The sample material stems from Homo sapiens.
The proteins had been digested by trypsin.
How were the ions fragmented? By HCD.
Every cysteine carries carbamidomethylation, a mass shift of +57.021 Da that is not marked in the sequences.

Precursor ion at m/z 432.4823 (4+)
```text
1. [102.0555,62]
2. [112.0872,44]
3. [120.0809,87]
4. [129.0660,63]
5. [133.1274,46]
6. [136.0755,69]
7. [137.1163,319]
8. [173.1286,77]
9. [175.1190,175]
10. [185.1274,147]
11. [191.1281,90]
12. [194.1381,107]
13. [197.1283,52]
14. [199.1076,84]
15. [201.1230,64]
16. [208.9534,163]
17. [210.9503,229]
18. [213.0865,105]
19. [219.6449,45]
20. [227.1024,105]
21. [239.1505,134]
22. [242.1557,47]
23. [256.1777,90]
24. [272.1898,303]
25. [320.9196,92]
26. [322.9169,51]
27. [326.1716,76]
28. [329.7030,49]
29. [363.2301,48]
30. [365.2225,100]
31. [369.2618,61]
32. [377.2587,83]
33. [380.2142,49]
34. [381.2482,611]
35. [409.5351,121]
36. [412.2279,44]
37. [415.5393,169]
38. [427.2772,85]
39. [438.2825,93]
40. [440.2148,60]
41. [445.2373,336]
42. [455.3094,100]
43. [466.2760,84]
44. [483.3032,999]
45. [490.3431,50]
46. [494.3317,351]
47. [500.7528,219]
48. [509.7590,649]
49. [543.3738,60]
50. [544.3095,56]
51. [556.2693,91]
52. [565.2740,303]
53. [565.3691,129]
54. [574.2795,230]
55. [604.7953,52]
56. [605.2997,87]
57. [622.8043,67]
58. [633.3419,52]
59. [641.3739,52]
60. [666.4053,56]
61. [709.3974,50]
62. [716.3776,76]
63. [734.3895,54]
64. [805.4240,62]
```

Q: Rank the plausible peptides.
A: VRLNPEECADVLRR, very strong

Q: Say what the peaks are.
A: 102.0555 = immonium E, 112.0872 = immonium R-NH3, 120.0809 = b2-NH3++, 175.1190 = y1, 199.1076 = internal PE-CO, 227.1024 = internal PE, 239.1505 = b2-NH3, 242.1557 = b4++, 256.1777 = b2, 272.1898 = y4++, 329.7030 = y5++, 365.2225 = y6++, 369.2618 = b3, 415.5393 = y10+++, 427.2772 = y3-NH3, 445.2373 = y7++, 455.3094 = a4, 466.2760 = b4-NH3, 483.3032 = b4, 500.7528 = y8-H2O++, 509.7590 = y8++, 543.3738 = y4, 565.2740 = y9-H2O++, 574.2795 = y9++, 622.8043 = y10++, 641.3739 = y5-NH3, 709.3974 = b6

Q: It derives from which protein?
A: WD repeat-containing protein 11 (WDR11, Q9BZH6), residues 1098 to 1111.